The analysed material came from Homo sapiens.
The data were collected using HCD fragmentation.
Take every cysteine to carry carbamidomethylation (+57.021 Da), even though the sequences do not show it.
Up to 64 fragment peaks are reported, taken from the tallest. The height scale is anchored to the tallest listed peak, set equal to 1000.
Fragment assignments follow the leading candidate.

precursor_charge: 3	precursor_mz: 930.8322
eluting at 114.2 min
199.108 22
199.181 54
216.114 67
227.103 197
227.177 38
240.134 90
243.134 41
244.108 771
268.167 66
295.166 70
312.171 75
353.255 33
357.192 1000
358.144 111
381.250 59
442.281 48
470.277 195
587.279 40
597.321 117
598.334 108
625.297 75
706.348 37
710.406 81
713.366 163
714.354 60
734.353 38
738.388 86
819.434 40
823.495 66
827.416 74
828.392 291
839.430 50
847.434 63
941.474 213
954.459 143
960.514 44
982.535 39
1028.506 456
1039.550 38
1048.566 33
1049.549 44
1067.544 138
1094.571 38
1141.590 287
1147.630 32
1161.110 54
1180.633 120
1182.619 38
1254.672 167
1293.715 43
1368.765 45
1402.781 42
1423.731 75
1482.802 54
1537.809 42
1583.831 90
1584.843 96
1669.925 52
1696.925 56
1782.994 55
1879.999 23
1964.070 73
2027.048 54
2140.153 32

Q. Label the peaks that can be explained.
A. y2 (295.166); y4 (598.334); y5 (713.366); y6 (828.392); y7 (941.474); y8 (1028.506); y9 (1141.590); y10 (1254.672); y13 (1583.831); y14 (1696.925); y17 (1964.070); y17^2 (982.535); y20^2 (1161.110); b2 (244.108); b3 (357.192); b4 (470.277); b7 (827.416); b10 (1094.571); b13 (1423.731); y18-17^2 (1039.550); a2 (216.114); a4 (442.281); int(PE-28) (199.108); int(LL-28) (199.181); int(PE) (227.103); int(LL) (227.177); int(PGL) (268.167); int(PEM) (358.144); int(PGLI) (381.250); int(PGLITD) (597.321); y13 M+1 (1584.843)

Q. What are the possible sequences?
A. GWLLPEMPGLITDILLSLDDRFLY
Confidence in the match: almost certain, 99%

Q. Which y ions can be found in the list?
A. y2, y4, y5, y6, y7, y8, y9, y10, y13, y14, y17 and y20.

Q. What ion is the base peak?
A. Peak m/z 357.192 -> b3: the first 3 residues (GWL), charge 1+.

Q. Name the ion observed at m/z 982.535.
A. Ion: y17^2. m/z: 982.535. Corresponds to the last 17 residues (PGLITDILLSLDDRFLY), charge 2+.

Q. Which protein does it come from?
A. Methanethiol oxidase (SELENBP1, Q13228), residues 300 to 323.